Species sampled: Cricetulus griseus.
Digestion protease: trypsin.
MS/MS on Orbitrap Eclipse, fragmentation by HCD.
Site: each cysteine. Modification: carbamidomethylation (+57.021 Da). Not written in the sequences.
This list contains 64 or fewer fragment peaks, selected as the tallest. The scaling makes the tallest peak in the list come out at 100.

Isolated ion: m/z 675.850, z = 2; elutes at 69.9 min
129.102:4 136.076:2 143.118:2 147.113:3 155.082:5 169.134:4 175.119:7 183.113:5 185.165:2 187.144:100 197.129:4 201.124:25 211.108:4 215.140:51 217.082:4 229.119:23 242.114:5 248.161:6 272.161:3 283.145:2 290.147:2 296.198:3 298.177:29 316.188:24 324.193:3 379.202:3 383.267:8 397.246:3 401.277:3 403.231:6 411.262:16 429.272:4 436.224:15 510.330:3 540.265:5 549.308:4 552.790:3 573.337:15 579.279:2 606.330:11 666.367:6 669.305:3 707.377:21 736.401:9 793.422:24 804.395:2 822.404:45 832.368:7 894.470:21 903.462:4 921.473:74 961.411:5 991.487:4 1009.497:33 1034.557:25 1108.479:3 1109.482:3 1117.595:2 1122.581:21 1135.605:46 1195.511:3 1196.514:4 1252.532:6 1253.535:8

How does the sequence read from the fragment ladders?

Precursor record: m/z 675.850 | charge 2+ | neutral mass 1349.685 Da.

y ladder, read from the C-terminal end, beginning with water plus a proton (19.018):
y1 175.119: +156.101 = R
y2 290.147: +115.028 = D
y3 403.231: +113.084 = L/I
y5 573.337: +170.106 = maybe A + V, or G + L/I; order not shown
y6 736.401: +163.064 = Y
y7 793.422: +57.021 = G
y8 894.470: +101.048 = T
y9 1009.497: +115.027 = D
y10 1122.581: +113.084 = L/I
Beyond the last y ion, up to the whole peptide (MH+): 228.11 = maybe D + L/I, or E + V, or M + P; order not shown

These singly charged ions give only part of the sequence: {228.11}LDTGY{170.106}LDR. L = Leu or Ile.

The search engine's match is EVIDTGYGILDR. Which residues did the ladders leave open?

EV weighs 228.111, for the gap of 228.11.
GI weighs 170.106, for the gap of 170.106.
The whole peptide comes to 1349.683 Da, against 1349.685 measured.

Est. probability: 99%
Identified fragments:
mz,ion
1009.497,y9
201.124,a2
793.422,y7
229.119,b2
1122.581,y10
894.470,y8
573.337,y5
736.401,y6
175.119,y1
403.231,y3
540.265,b5-H2O
991.487,y9-H2O
211.108,b2-H2O
552.790,y10-H2O^2+
324.193,b3-H2O
290.147,y2
136.076,imm(Y)
Probably mixed in: TLTIVDTGIGMTK, 2+, precursor 675.37. Ions: y1 147.113, b2 215.140, y2 248.161, b3 316.188, y3 379.202, b4 429.272, y4 436.224, y5 549.308, y6 606.330, y7 707.377, y8 822.404, y9 921.473, y10 1034.557, y11 1135.605